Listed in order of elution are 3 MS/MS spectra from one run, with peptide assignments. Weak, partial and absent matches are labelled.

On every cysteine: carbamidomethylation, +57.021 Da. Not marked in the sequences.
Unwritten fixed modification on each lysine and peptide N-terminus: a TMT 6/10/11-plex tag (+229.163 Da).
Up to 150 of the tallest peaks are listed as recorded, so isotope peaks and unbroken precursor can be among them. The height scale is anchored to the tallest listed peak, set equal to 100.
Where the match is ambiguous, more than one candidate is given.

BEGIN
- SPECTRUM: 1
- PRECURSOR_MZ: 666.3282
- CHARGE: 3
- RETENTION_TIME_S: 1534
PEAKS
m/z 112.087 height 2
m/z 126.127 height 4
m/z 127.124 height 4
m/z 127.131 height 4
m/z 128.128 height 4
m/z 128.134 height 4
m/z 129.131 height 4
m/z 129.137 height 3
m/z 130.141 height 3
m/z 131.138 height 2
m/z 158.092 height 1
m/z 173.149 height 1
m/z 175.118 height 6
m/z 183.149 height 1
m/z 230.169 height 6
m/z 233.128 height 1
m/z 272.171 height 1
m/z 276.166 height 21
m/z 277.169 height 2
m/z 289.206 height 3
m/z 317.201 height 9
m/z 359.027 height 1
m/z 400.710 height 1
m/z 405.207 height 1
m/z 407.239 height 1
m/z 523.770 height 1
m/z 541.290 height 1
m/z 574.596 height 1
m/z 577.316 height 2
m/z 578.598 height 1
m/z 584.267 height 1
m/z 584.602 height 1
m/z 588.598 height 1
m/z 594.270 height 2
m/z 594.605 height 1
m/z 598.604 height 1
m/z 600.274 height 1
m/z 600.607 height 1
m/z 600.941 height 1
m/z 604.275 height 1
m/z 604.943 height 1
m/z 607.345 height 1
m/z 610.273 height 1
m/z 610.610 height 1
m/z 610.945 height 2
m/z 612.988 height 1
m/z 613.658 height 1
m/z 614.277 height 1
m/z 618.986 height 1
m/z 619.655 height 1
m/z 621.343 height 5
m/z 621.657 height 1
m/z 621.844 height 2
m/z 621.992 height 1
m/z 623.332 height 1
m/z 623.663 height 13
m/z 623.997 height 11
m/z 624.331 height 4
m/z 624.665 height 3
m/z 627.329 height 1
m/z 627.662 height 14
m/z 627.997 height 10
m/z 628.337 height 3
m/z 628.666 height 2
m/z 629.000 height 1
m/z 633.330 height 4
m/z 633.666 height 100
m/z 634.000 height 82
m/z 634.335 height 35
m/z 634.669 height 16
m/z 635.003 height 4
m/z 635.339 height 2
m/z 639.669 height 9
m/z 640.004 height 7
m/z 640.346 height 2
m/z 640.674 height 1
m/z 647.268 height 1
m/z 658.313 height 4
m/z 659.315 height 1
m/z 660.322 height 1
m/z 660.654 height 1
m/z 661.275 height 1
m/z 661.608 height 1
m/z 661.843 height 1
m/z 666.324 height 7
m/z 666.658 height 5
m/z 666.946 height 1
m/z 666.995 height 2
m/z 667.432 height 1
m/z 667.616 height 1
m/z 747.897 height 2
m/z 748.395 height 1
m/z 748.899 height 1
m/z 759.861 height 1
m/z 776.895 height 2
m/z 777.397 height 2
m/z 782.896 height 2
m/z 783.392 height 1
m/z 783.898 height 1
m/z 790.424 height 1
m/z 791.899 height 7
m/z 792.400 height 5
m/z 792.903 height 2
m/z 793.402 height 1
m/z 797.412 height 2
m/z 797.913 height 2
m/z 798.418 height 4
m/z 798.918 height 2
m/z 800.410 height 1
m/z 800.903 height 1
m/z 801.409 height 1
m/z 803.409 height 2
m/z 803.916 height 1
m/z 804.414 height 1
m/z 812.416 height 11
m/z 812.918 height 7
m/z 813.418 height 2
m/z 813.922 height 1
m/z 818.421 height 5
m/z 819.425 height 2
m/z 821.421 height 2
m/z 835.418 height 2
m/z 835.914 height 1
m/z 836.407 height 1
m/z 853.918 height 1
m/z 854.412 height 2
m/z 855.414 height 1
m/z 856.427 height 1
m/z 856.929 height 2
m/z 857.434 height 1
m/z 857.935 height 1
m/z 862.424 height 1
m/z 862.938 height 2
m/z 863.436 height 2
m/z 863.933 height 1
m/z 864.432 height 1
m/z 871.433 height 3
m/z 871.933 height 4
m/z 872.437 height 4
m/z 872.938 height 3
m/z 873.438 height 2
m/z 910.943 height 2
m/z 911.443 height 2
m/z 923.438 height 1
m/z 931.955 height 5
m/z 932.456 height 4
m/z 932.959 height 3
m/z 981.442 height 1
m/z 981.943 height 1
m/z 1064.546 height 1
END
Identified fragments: y1+ +R 175.118 | y2+ +T 276.166 | y3+ +E 405.207 | b1+ +S 317.201 | b3+ +PY 577.316 | b6+ +GPS 818.421 | b10++ 621.343 | y1-NH3+ 158.092 | y6-H3PO4+ 658.313 | y8-H3PO4+ 871.433 | y10-H3PO4++ 541.290 | y12-H3PO4++ 633.330 | y13-H3PO4++ 661.843 | y15-H3PO4++ 791.899 | b6-H2O+ 800.410 | b13-H3PO4++ 747.897 | b14-H3PO4++ 812.416 | b15-H3PO4++ 862.938 | a1+ 289.206 | a6+ 790.424 | precursor-H3PO4+++ 633.666 | precursor-H2O+++ 660.322 | precursor+++ 666.324 | immonium R-NH3 112.087 | intact tag 230.169 | reporter ion 126.127 | reporter ion 127.124 | reporter ion 127.131 | reporter ion 128.128 | reporter ion 128.134 | reporter ion 129.131 | reporter ion 129.137 | reporter ion 130.141 | reporter ion 131.138 | y2+ isotope 277.169 | b10++ isotope 621.844 | precursor-H3PO4+++ isotope 634.000 | precursor-H3PO4+++ 2nd isotope 634.335 | precursor-H3PO4+++ 3rd isotope 634.669 | y6-H3PO4+ isotope 659.315 | precursor-H2O+++ isotope 660.654 | precursor+++ isotope 666.658 | precursor+++ 2nd isotope 666.995 | b13-H3PO4++ isotope 748.395 | b13-H3PO4++ 2nd isotope 748.899 | y15-H3PO4++ isotope 792.400 | y15-H3PO4++ 2nd isotope 792.903 | y15-H3PO4++ 3rd isotope 793.402 | b6-H2O+ isotope 801.409 | b14-H3PO4++ isotope 812.918 | b14-H3PO4++ 2nd isotope 813.418 | b14-H3PO4++ 3rd isotope 813.922 | b6+ isotope 819.425 | b15-H3PO4++ isotope 863.436 | b15-H3PO4++ 2nd isotope 863.933 | b15-H3PO4++ 3rd isotope 864.432
Peptide candidates:
  SPYGPSPLGRPSS[Phospho]ETR (uncertain, 60%)
  SPYGPSPLGRPS[Phospho]SETR (uncertain, 40%)
Same sequence; the site is what is uncertain.

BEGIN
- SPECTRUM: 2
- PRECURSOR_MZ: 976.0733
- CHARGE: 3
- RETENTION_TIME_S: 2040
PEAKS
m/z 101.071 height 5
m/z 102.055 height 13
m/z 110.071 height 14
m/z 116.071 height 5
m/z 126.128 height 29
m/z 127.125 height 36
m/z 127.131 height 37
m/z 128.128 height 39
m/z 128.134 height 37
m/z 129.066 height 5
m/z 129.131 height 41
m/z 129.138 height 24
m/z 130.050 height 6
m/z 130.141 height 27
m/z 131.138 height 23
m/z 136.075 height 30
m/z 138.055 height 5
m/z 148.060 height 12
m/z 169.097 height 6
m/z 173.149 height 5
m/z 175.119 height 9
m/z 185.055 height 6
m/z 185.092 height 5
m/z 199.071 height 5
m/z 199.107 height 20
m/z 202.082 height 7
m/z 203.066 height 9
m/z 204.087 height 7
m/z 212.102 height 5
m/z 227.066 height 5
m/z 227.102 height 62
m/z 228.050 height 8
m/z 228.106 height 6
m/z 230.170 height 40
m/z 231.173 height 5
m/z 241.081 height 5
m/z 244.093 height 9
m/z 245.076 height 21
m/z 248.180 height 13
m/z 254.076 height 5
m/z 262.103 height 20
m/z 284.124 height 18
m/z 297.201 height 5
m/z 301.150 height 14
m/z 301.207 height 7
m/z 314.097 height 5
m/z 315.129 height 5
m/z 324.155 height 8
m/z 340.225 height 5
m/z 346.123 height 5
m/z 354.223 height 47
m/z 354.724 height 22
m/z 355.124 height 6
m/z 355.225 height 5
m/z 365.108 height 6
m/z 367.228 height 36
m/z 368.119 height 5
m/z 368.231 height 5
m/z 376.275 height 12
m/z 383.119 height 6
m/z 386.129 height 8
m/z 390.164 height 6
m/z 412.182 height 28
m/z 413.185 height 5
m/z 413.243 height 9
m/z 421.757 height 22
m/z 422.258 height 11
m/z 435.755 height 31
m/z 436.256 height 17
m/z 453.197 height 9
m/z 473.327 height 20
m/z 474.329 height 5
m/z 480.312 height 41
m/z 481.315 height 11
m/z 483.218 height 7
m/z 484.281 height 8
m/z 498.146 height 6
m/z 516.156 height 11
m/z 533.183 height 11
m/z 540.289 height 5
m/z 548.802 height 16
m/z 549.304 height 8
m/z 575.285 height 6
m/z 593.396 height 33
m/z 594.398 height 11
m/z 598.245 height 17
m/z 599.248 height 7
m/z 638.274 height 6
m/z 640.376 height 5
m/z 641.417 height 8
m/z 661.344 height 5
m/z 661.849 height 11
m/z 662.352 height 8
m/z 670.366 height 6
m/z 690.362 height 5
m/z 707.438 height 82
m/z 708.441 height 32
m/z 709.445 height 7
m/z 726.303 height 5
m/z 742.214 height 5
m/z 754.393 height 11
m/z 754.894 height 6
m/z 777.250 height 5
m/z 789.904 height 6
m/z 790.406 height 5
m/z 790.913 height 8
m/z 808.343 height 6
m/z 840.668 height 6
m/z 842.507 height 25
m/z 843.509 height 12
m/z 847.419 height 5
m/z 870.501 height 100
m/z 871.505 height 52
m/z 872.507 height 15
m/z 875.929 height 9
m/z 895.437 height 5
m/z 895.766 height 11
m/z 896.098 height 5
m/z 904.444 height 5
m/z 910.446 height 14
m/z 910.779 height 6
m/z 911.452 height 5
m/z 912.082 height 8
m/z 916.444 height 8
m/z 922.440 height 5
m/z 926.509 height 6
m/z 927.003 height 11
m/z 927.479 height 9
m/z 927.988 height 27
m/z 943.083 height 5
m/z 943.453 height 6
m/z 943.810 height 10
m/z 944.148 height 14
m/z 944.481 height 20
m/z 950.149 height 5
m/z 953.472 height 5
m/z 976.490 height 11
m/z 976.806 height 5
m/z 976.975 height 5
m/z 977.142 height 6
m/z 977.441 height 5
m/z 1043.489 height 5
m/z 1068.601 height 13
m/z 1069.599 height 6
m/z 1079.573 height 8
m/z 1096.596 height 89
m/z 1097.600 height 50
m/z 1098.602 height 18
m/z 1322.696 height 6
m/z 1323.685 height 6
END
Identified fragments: y1+ +E 148.060 | y2+ +N 262.103 | b1+ +H 367.228 | b2+ +I 480.312 | b3+ +L 593.396 | b3++ 297.201 | b4+ +N 707.438 | b4++ 354.223 | b5+ +Y 870.501 | b5++ 435.755 | b6++ +P 484.281 | b7+ +E 1096.596 | b7++ 548.802 | b9+ +PE 1322.696 | b9++ 661.849 | b10++ +G 690.362 | b11++ +Q 754.393 | b12++ +A 789.904 | b13++ +D 847.419 | b14++ +G 875.929 | y1-H2O+ 130.050 | y2-H2O+ 244.093 | y2-NH3+ 245.076 | y5-H3PO4+ 533.183 | y7-H3PO4+ 777.250 | b7-NH3+ 1079.573 | b7-NH3++ 540.289 | a5+ 842.507 | a7+ 1068.601 | int(GA) 129.066 | int(PE-CO) 199.107 | int(SN) 202.082 | int(PE) 227.102 | int(PEG) 284.124 | int(EGQ) 315.129 | int(PEP) 324.155 | int(TED) 346.123 | int(YPE) 390.164 | int(PEGQ) 412.182 | int(PEPE) 453.197 | int(PEGQA) 483.218 | int(PEGQAD) 598.245 | int(PEPEGQ) 638.274 | immonium Q 101.071 | immonium E 102.055 | immonium H 110.071 | immonium Y 136.075 | intact tag 230.170 | reporter ion 126.128 | reporter ion 127.125 | reporter ion 127.131 | reporter ion 128.128 | reporter ion 128.134 | reporter ion 129.131 | reporter ion 129.138 | reporter ion 130.141 | reporter ion 131.138 | int(PE) isotope 228.106 | intact tag isotope 231.173 | b4++ isotope 354.724 | b4++ 2nd isotope 355.225 | b1+ isotope 368.231 | int(PEGQ) isotope 413.185 | b5++ isotope 436.256 | b2+ isotope 481.315 | b7++ isotope 549.304 | b3+ isotope 594.398 | int(PEGQAD) isotope 599.248 | b9++ isotope 662.352 | b4+ isotope 708.441 | b4+ 2nd isotope 709.445 | b11++ isotope 754.894 | b12++ isotope 790.406 | b12++ 2nd isotope 790.913 | a5+ isotope 843.509 | b5+ isotope 871.505 | b5+ 2nd isotope 872.507 | a7+ isotope 1069.599 | b7+ isotope 1097.600 | b7+ 2nd isotope 1098.602
Peptide candidates:
  HILNYPEPEGQADGATEDEDS[Phospho]SNE (uncertain, 50%)
  HILNYPEPEGQADGATEDEDSS[Phospho]NE (outside chance, 35%)
  HILNYPEPEGQADGAT[Phospho]EDEDSSNE (outside chance, 10%)
Same sequence; the site is what is uncertain.

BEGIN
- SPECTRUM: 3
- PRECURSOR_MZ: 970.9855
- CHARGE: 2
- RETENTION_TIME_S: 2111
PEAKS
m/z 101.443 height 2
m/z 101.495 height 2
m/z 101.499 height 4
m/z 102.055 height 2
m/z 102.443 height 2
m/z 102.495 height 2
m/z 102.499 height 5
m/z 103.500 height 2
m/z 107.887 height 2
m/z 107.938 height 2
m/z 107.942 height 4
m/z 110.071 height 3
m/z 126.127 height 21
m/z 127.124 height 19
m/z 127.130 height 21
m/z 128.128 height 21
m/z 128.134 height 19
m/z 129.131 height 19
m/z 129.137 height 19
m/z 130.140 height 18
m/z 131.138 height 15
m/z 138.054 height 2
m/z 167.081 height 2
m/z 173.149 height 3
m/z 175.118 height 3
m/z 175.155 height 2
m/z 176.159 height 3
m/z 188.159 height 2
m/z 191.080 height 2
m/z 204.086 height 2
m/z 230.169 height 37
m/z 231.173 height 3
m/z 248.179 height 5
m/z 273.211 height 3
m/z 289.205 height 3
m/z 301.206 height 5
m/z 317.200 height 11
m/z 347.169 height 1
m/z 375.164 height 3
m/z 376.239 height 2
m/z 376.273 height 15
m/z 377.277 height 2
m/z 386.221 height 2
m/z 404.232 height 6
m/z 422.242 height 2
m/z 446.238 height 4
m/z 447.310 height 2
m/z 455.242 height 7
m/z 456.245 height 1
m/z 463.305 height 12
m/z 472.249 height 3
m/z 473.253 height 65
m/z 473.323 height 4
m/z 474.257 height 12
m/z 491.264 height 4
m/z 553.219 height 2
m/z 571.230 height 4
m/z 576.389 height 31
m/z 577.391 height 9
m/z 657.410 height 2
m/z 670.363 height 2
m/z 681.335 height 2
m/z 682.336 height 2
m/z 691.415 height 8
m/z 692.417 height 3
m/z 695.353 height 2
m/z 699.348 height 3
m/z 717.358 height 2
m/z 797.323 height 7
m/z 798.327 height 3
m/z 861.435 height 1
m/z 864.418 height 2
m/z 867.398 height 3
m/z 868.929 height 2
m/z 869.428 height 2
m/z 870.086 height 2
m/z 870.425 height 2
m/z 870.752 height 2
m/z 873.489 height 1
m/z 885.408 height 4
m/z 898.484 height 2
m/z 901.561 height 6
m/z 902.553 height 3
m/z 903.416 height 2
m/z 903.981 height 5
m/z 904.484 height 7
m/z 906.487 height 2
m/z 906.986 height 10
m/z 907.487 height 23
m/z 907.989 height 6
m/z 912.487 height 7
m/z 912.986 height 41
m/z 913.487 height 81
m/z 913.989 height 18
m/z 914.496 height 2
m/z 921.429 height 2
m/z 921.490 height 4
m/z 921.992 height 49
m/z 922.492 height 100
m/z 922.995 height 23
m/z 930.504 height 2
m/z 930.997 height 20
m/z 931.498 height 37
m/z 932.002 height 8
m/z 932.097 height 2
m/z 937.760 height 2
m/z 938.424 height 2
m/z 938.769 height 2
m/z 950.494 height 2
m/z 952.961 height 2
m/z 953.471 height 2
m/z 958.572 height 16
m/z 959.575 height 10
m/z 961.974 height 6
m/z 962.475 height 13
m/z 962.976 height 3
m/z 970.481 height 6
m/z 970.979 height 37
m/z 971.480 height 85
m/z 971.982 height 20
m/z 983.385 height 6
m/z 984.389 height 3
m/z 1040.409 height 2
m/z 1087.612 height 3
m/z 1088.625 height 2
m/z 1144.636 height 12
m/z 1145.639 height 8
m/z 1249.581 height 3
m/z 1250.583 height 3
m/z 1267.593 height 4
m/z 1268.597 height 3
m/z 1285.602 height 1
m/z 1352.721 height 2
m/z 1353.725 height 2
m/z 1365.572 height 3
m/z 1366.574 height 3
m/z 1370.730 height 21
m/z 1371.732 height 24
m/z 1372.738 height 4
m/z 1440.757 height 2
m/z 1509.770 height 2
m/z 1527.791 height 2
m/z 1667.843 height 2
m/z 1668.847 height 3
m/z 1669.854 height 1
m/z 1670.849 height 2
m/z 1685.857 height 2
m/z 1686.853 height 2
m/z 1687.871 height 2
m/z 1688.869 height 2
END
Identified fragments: y1+ +K 376.273 | y2+ +S 463.305 | y3+ +L 576.389 | y4+ +D 691.415 | y7+ +GPI 958.572 | y8+ +E 1087.612 | y9+ +G 1144.636 | y11+ +PE 1370.730 | b1+ +S 317.200 | b2+ +S 404.232 | b3+ +S[Phospho] 571.230 | b5+ +PE 797.323 | b7+ +GE 983.385 | b8+ +G 1040.409 | b11+ +PID 1365.572 | y11-H2O+ 1352.721 | b2-H2O+ 386.221 | b3-H3PO4+ 473.253 | b3-H2O+ 553.219 | b5-H3PO4+ 699.348 | b7-H3PO4+ 885.408 | b11-H3PO4+ 1267.593 | a1+ 289.205 | a2+ 376.239 | precursor-H3PO4++ 921.992 | precursor-H2O++ 961.974 | precursor-NH3++ 962.475 | precursor++ 970.979 | immonium E 102.055 | intact tag 230.169 | reporter ion 126.127 | reporter ion 127.124 | reporter ion 127.130 | reporter ion 128.128 | reporter ion 128.134 | reporter ion 129.131 | reporter ion 129.137 | reporter ion 130.140 | reporter ion 131.138 | intact tag isotope 231.173 | y1+ isotope 377.277 | b3-H3PO4+ isotope 474.257 | y3+ isotope 577.391 | y4+ isotope 692.417 | b5+ isotope 798.327 | precursor-H3PO4++ isotope 922.492 | precursor-H3PO4++ 2nd isotope 922.995 | y7+ isotope 959.575 | precursor-NH3++ isotope 962.976 | precursor++ isotope 971.480 | precursor++ 2nd isotope 971.982 | b7+ isotope 984.389 | y9+ isotope 1145.639 | b11-H3PO4+ isotope 1268.597 | y11-H2O+ isotope 1353.725 | b11+ isotope 1366.574 | y11+ isotope 1371.732 | y11+ 2nd isotope 1372.738
Peptide candidates:
  SSS[Phospho]PEGEGPIDLSK (secure, 98%)

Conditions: The biological source of the sample is Danio rerio. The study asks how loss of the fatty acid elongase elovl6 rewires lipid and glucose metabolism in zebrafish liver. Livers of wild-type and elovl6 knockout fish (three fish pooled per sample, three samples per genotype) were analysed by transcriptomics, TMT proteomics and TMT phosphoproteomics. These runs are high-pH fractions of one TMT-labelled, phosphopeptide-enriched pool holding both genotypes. Liver lysis in 8 M urea, trypsin digestion, TMT labelling and pooling, high-pH reverse-phase fractionation into 6 fractions, IMAC phosphopeptide enrichment; nanoLC (EASY-nLC 1000) Q Exactive Plus DDA, HCD. Conditions of this sample: material: liver; extract: IMAC phosphopeptide enrichment; tmt mix: wild type and elovl6 knockout livers. The digest was prepared with trypsin. Fragment spectra were generated by HCD and measured on Q Exactive Plus.